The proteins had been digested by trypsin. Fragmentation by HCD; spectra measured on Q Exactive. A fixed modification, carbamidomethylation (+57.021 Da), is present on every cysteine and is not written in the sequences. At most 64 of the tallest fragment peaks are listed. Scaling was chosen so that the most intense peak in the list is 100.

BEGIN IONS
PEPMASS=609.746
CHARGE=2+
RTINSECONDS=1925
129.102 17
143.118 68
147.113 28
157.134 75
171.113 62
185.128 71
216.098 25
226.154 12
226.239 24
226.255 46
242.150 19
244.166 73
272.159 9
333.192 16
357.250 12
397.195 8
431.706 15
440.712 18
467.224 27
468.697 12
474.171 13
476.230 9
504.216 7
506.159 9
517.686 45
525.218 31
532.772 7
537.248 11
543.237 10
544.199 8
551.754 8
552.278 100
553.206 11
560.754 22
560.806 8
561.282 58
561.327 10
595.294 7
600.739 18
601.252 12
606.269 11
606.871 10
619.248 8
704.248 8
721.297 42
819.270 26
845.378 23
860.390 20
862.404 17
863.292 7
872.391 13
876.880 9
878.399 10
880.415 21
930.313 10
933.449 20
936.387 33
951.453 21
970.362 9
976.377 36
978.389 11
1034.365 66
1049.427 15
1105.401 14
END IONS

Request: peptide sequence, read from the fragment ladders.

Charge 2+ and m/z 609.746 put the neutral mass of the precursor at 1217.477 Da.

y ions, from the C-terminus, starting at water plus a proton (19.018):
y1 147.113: +128.095 = K
y2 333.192: +186.079 = W
y4 537.248: +204.056 = possibly G + M(+15.99) (order not shown)
y5 704.248: +167.000 = S(+79.97)
y6 819.270: +115.022 = D
y8 1034.365: +215.095 = possibly N + T, or Q + S (order not shown)
y9 1105.401: +71.036 = A
From the final y ion to the whole peptide (MH+): 113.08 = L/I

The b-ion series, read from the N-terminus, with a start of 1.007 (one proton):
b2 185.128: +184.121 = possibly A + L/I (order not shown)
b3 272.159: +87.031 = S

From b 272.159, y 819.270 and the neutral mass: 128.06 = Q

That gives LASQDS(+79.97)[204.056 Da]WK; these steps do not settle the rest. I and L are not distinguished.

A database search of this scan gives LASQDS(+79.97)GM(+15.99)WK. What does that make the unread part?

GM(+15.99) weighs 204.057, for the gap of 204.056.
The whole peptide comes to 1217.479 Da, against 1217.477 measured.

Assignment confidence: high, 99%
Annotation: 129.102 = y(1)-H2O; 147.113 = y(1); 157.134 = a(2); 185.128 = b(2); 216.098 = int(SQ); 244.166 = a(3); 272.159 = b(3); 333.192 = y(2); 468.697 = y(8)-H3PO4++; 474.171 = y(7)++; 504.216 = y(9)-H3PO4++; 517.686 = y(8)++; 537.248 = y(4); 544.199 = y(9)-H2O++; 553.206 = y(9)++; 560.754 = p-H3PO4++; 600.739 = p-H2O++; 606.269 = y(5)-H3PO4; 704.248 = y(5); 721.297 = y(6)-H3PO4; 819.270 = y(6); 930.313 = y(7)-NH3; 936.387 = y(8)-H3PO4; 970.362 = y(8)-CH4SO; 1034.365 = y(8); 1105.401 = y(9)